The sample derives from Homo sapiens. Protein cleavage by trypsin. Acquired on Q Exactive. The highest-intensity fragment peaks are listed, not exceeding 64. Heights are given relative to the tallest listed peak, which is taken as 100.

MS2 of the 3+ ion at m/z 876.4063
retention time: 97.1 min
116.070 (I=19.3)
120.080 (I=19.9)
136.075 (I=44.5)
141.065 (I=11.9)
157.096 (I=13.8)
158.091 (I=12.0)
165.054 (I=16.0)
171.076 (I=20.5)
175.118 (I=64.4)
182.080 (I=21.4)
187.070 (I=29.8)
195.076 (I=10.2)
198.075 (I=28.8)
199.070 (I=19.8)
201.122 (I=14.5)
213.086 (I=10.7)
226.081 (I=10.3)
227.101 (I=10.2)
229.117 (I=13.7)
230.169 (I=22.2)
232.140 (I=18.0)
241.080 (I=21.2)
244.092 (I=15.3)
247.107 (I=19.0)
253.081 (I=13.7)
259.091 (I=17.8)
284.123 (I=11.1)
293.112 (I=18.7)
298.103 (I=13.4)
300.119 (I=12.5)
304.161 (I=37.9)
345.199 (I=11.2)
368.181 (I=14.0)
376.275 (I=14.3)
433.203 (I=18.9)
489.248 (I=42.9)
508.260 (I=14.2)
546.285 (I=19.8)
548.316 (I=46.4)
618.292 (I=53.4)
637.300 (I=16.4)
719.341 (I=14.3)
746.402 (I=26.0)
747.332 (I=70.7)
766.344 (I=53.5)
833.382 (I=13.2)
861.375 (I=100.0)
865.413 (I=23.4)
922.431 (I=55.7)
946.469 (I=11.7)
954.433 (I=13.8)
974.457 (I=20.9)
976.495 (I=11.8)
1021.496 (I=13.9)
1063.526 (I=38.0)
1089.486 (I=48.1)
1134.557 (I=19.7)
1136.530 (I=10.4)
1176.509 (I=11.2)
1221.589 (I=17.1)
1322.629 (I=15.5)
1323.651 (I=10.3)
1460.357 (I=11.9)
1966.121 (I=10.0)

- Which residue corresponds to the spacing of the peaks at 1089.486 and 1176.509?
  A gap of 87.023 fits serine (S), residue mass 87.032.

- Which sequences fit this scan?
  [TMT6plex]-GSDEENLDSETSASTESLLEER, probability 99%

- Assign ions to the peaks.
  y1-NH3+ (158.091) | y1+ (175.118) | int. SL (201.122) | int. EN-H2O (226.081) | int. LD (229.117) | whole tag (230.169) | int. EE-H2O (241.080) | int. EN (244.092) | int. EE (259.091) | y2+ (304.161) | y3+ (433.203) | b3+ (489.248) | y4+ (546.285) | b4+ (618.292) | a5+ (719.341) | y6+ (746.402) | b5+ (747.332) | a6+ (833.382) | b6+ (861.375) | a7+ (946.469) | b7+ (974.457) | y8+ (976.495) | y9+ (1063.526) | b8+ (1089.486) | y10+ (1134.557) | b9+ (1176.509) | y11+ (1221.589) | y12+ (1322.629)

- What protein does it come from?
  Unconventional myosin-IXb (MYO9B, Q13459), residues 1991 to 2012.

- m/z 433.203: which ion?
  m/z 433.203 = y3+; the last 3 residues (EER), charge 1+.

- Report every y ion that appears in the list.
  y1, y2, y3, y4, y6, y8, y9, y10, y11 and y12.

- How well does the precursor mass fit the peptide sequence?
  With a calculated m/z of 876.4050, the error comes to +1.5 ppm.